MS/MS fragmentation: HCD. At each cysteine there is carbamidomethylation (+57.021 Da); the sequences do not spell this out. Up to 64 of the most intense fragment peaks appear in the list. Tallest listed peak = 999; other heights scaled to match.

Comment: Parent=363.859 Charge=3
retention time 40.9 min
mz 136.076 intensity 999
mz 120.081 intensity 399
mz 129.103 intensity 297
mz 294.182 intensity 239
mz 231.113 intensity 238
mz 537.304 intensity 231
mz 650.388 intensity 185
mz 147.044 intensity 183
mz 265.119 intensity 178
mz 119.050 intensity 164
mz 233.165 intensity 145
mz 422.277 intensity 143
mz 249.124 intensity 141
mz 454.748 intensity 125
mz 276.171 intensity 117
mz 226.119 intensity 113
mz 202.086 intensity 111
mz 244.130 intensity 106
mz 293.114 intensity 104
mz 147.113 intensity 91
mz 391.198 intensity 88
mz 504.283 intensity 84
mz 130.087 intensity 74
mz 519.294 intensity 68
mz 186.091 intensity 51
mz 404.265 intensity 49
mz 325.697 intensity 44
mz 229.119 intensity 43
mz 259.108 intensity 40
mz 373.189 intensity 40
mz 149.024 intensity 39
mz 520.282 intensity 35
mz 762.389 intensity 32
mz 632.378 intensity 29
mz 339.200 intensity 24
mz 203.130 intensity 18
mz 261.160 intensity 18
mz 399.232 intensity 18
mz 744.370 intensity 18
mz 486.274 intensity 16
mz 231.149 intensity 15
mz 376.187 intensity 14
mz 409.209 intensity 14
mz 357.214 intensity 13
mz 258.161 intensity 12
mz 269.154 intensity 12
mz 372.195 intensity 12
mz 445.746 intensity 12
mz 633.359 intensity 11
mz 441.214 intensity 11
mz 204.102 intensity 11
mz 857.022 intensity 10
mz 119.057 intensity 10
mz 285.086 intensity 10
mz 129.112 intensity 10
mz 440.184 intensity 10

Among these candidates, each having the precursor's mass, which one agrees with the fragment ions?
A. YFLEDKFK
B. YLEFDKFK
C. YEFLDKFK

Result: C, YEFLDKFK. Matched b and y ions stand at 5 for A, 5 for B and 10 for C.

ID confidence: very high
Annotation: 136.076 Imm-Y, 120.081 Imm-F, 129.103 y1-H2O, 294.182 y2, 537.304 y4, 650.388 y5, 265.119 a2, 233.165 internal-FL-CO, 422.277 y3, 454.748 y7-H2O²⁺, 276.171 y2-H2O, 244.130 internal-DK, 293.114 b2, 147.113 y1, 391.198 internal-DKF, 504.283 internal-FLDK, 130.087 y1-NH3, 519.294 y4-H2O, 404.265 y3-H2O, 325.697 y5²⁺, 229.119 internal-LD, 520.282 y4-NH3, 632.378 y5-H2O, 203.130 y3-NH3²⁺, 261.160 internal-FL, 399.232 y6²⁺, 376.187 internal-FLD, 357.214 internal-LDK, 269.154 y4²⁺, 633.359 y5-NH3, 440.184 b3